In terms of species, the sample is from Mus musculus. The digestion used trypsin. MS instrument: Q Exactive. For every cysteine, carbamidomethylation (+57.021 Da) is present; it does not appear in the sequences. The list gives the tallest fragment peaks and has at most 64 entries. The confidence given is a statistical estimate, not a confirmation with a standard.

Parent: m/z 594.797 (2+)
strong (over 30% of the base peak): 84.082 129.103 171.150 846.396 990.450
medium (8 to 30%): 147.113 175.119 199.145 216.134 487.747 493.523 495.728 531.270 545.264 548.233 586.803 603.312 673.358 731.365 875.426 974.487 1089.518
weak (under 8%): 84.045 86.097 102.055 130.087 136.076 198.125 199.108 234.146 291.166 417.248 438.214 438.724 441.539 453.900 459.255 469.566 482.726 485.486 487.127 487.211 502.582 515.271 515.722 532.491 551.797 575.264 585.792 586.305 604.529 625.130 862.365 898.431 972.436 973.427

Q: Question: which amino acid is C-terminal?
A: Residue: lysine (K).

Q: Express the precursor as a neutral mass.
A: By the relation M = (m/z − 1.00728) × 2, M is 1187.579 Da.

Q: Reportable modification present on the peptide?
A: No, there is none to report.

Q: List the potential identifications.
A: VVDSDRPEGSK (99%)

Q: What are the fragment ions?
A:
m/z 84.045: E-H2O immonium
m/z 84.082: K-NH3 immonium
m/z 102.055: E immonium
m/z 129.103: y1-H2O
m/z 130.087: y1-NH3
m/z 147.113: y1
m/z 171.150: a2
m/z 199.145: b2
m/z 216.134: y2-H2O
m/z 234.146: y2
m/z 291.166: y3
m/z 438.214: y8 2+
m/z 487.211: y9-NH3 2+
m/z 495.728: y9 2+
m/z 545.264: y10 2+
m/z 585.792: precursor-H2O 2+
m/z 673.358: y6
m/z 875.426: y8
m/z 898.431: b8
m/z 972.436: y9-H2O
m/z 973.427: y9-NH3
m/z 990.450: y9
m/z 1089.518: y10